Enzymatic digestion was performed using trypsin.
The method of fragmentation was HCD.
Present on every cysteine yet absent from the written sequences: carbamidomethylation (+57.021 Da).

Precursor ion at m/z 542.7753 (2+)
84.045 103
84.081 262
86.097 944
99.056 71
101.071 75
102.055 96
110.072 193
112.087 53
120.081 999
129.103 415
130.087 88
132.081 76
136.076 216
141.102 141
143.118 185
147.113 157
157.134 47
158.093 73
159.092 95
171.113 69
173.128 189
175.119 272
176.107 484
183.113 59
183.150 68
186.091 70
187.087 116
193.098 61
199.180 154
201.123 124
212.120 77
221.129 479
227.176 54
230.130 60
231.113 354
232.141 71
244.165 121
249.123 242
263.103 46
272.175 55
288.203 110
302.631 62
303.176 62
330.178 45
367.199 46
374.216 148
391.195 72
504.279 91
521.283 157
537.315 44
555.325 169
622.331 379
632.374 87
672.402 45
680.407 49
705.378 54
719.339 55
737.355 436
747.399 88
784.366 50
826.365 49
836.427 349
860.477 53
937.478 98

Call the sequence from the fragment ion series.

The precursor at m/z 542.7753, charge 2+, has a neutral mass of 1083.536 Da.

We read the y series from the C-terminus, starting from water plus a proton (19.018):
y1 175.119: +156.101 = R
y2 232.141: +57.022 = G
y3 303.176: +71.035 = A
y4 374.216: +71.040 = A
y5 521.283: +147.067 = F
y6 622.331: +101.048 = T
y7 737.355: +115.024 = D
y8 836.427: +99.072 = V
y9 937.478: +101.051 = T
Step from the last y ion to MH+: 147.07 = F

We match the spectrum to FTVDTFAAGR, calculated mass 1083.535 Da.

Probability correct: 99%
Identified fragments: y1 +R at 175.119; y2 +G at 232.141; y3 +A at 303.176; y4 +A at 374.216; y5 +F at 521.283; y6 +T at 622.331; y7 +D at 737.355; y8 +V at 836.427; y9 +T at 937.478; b2 +FT at 249.123; y1-NH3 at 158.093; b2-H2O at 231.113; b3-H2O at 330.178; a2 at 221.129; int TV-CO at 173.128; int TV-H2O at 183.113; int TV at 201.123; int TFAA at 391.195; R-NH3 immonium at 112.087; F immonium at 120.081